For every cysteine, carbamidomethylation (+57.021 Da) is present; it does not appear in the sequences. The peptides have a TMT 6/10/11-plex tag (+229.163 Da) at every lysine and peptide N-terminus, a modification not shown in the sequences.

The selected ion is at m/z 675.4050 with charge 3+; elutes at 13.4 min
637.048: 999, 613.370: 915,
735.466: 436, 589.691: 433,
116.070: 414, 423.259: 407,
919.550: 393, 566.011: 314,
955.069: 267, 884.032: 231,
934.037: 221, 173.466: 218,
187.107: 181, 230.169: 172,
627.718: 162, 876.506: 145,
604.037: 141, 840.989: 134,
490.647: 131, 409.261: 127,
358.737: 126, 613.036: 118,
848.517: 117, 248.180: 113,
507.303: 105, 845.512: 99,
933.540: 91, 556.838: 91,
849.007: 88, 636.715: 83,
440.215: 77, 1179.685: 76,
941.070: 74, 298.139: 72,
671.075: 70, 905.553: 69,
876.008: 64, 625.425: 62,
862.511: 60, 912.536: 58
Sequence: KEEPAVKPEAAAP [0.99]
Elemental formula: C83[13C]12H157N18[15N]3O26
Calculated mass: 2023.1922 Da
Precursor mass error: +0.5 ppm
Backbone bonds with an ion: 9 of 12
Neutral mass: 2023.193 Da
Termini: one end was not made by the enzyme
Stretches of unproven order: K1-E2, P4-A5, P8-E9
Ions assigned: 735.466 is b7++, 116.070 is y1+, 423.259 is b3++, 919.550 is b11++, 955.069 is b12++, 884.032 is b10++, 187.107 is y2+, 230.169 is intact tag, 358.737 is b2++, 848.517 is b9++, 507.303 is b5++, 845.512 is b3+, 556.838 is b6++, 440.215 is y5-H2O+, 1179.685 is y10+, 298.139 is int EPA, 625.425 is int PAVK, 912.536 is y7+

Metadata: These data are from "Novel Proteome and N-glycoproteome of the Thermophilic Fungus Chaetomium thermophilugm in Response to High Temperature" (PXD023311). Sample species: Thermochaetoides thermophila. Sample conditions: strain: CGMCC 3.17990; material: mycelium; medium: CCM medium; time: 3 days growth; temperature: 30, 50 and 55 °C mixed in one TMT set; fraction: 12. Protease for the digest: trypsin. These are HCD spectra acquired on Q Exactive Plus.